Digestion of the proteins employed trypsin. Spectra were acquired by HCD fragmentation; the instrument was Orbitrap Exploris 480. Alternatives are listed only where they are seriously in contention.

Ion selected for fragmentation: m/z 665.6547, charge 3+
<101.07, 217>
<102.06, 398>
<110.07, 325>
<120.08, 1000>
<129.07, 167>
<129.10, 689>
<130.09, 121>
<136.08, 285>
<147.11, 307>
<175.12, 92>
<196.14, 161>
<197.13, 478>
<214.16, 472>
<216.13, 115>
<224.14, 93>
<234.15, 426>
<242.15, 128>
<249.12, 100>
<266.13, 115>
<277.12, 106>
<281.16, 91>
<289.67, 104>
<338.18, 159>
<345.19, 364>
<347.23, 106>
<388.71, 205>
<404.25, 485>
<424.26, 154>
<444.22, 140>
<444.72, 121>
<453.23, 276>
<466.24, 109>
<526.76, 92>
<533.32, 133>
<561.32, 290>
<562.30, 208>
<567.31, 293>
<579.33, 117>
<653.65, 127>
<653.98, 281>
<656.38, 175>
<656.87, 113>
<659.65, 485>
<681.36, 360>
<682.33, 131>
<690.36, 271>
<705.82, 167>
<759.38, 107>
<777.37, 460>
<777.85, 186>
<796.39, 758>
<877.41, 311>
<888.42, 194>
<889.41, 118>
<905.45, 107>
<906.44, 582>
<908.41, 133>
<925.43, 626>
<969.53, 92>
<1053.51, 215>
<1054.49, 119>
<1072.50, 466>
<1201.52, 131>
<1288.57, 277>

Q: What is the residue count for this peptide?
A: 17 residues.

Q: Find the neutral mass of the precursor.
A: 1993.942 Da, i.e. (m/z − 1.00728) × 3.

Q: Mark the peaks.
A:
147.11,y1
234.15,y2
347.23,y3
404.25,y4
567.31,y5
681.36,y6
796.39,y7
925.43,y8
1072.50,y9
1288.57,y11
877.41,y15^2
242.15,b2
579.33,b5
129.10,y1-H2O
130.09,y1-NH3
216.13,y2-H2O
908.41,y8-NH3
1054.49,y9-H2O
224.14,b2-H2O
424.26,b4-H2O
561.32,b5-H2O
562.30,b5-NH3
281.16,b5-H2O^2
690.36,b6-NH3
345.19,b6-H2O^2
388.71,b7-H2O^2
905.45,b8-H2O
906.44,b8-NH3
453.23,b8-H2O^2
1053.51,b9-NH3
526.76,b9-H2O^2
705.82,b12-H2O^2
101.07,a1
214.16,a2
659.65,precursor-H2O^3
249.12,int. EF-CO
266.13,int. HQ
277.12,int. EF
338.18,int. SIH
466.24,int. SIHQ
102.06,immonium E
110.07,immonium H
120.08,immonium F
136.08,immonium Y

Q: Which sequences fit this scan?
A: QISIHQSEFEDNYGLSK
Match probability: 0.99
Could also be: none